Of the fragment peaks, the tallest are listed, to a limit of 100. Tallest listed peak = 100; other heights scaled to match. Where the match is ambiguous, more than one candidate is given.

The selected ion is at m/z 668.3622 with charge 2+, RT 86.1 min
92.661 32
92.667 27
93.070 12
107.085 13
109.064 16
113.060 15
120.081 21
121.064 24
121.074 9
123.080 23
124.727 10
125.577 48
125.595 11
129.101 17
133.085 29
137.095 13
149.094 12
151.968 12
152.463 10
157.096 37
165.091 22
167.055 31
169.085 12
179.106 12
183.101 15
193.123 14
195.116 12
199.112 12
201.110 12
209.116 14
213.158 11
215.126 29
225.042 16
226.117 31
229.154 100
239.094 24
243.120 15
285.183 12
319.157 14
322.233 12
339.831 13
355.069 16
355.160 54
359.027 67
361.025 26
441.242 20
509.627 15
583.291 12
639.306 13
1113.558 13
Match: no confident match

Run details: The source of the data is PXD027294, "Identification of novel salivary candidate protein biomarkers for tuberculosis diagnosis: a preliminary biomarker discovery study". Organism(s): Homo sapiens. The sample: material: saliva. Protein cleavage by trypsin. Tandem mass spectra were obtained on Q Exactive by means of HCD fragmentation.